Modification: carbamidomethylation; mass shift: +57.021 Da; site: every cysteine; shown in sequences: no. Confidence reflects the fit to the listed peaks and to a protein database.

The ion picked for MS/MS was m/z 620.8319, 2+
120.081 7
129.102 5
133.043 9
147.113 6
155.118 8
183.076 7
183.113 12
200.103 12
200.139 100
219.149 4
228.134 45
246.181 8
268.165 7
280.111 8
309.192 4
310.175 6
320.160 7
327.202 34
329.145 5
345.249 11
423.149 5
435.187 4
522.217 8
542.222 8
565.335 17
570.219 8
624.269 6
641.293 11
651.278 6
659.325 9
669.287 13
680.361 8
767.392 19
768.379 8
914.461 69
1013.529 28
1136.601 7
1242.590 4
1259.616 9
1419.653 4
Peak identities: 120.08 immonium F | 129.10 y1-H2O | 147.11 y1 | 200.14 a2 | 228.13 b2 | 246.18 y2 | 309.19 b3-H2O | 310.18 b3-NH3 | 320.16 int GYV | 327.20 b3 | 345.25 y3 | 423.15 int SDGY | 435.19 int DGYV | 565.34 y5 | 680.36 y6 | 767.39 y7 | 914.46 y8 | 1013.53 y9
Putative peptide: NLVFSDGYVVK
Reliability: 0.99
Elemental formula: C58H89N13O17
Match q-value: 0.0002
Precursor neutral mass: 1239.649 Da
Residues whose order the peaks leave open: N1-L2, G7-Y8

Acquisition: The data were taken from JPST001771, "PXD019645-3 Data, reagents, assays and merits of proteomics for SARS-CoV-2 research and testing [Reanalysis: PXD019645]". Cell lysates digested, peptides fractionated into many fractions (possibly stable isotope labelled), analysed by LC-MS/MS on an Orbitrap Fusion Lumos; reanalysed with MaxQuant. Experimental condition: material: cells. Enzymatic digestion was performed using trypsin. Acquisition instrument: Orbitrap Fusion Lumos.